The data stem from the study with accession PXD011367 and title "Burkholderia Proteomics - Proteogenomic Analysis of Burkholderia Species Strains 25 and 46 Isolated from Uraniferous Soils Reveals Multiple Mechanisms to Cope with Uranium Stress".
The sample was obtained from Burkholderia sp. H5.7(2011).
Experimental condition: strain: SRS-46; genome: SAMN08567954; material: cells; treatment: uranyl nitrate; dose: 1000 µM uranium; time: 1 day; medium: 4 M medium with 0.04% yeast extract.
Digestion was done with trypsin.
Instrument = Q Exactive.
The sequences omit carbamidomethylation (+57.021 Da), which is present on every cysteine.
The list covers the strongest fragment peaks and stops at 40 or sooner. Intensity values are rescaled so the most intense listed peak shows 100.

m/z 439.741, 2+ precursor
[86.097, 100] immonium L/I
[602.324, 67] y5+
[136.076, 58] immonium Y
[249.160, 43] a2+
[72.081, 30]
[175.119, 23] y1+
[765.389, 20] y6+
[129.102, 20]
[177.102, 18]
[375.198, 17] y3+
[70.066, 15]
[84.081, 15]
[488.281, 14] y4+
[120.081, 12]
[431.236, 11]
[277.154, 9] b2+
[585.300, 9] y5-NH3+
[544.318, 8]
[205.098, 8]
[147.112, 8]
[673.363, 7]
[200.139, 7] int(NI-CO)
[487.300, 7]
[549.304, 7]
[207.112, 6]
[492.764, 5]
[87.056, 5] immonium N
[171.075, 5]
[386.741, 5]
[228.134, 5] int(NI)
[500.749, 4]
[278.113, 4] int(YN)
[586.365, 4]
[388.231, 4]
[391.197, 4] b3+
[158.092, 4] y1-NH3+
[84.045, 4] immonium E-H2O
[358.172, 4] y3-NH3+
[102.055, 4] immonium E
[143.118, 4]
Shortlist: {"LYNIAER": "very high"}
Explained intensity: 66%
Bond coverage: 5 of 6
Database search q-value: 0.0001
Measured neutral mass: 877.467 Da
Order not fixed by the main ion series: A5-E6